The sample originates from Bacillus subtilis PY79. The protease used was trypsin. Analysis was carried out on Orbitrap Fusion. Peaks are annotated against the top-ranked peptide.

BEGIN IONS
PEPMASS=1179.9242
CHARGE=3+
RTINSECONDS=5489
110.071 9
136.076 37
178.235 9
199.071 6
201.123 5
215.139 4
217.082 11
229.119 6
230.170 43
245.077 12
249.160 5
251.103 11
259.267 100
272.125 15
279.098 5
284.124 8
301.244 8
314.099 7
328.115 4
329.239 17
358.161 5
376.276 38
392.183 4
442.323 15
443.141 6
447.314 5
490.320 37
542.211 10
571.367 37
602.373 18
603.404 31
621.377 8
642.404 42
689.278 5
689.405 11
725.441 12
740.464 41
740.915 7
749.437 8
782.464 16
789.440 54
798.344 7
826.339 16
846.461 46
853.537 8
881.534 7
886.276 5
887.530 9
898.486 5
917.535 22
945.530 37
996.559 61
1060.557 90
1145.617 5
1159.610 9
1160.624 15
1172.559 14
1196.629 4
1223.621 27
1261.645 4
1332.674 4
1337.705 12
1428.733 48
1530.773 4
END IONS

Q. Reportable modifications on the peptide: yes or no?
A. Yes - a TMT 6/10/11-plex tag on the N-terminus, oxidation on M5 and a TMT 6/10/11-plex tag on K27.

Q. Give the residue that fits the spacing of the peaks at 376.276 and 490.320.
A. With a residue mass of 114.043, asparagine (N) matches the gap of 114.044.

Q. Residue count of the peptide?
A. It has 27 residues.

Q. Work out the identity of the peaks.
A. y1+ = 376.276; y2+ = 490.320; y3+ = 603.404; y4+ = 740.464; y5+ = 887.530; y7+ = 1145.617; y10+ = 1428.733; b1+ = 329.239; b2+ = 442.323; b3+ = 571.367; b4+ = 642.404; b5+ = 789.440; b6+ = 846.461; b7+ = 945.530; b8+ = 1060.557; b9+ = 1223.621; b5-CH4SO+ = 725.441; b6-CH4SO+ = 782.464; b7-CH4SO+ = 881.534; b8-CH4SO+ = 996.559; a1+ = 301.244; a7+ = 917.535; internal ES-H2O = 199.071; internal ID-CO = 201.123; internal LT = 215.139; internal ES = 217.082; internal ID = 229.119; internal DE = 245.077; internal DY-CO = 251.103; internal GVD = 272.125; internal DY = 279.098; internal PAD = 284.124; internal IDE = 358.161; internal DYI = 392.183; internal PADEE = 542.211; internal PADEEF = 689.278; imm. H = 110.071; imm. Y = 136.076; tag ion = 230.170

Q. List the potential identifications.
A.
1) (+229.16)-VLEAM(+15.99)GVDYIDESEVLTPADEEFHLNK(+229.16)	high, 99%

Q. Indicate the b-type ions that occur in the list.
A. b1, b2, b3, b4, b5, b6, b7, b8 and b9.

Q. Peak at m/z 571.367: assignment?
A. The peak at m/z 571.367 is b3+: the first 3 residues (VLE), charge 1+.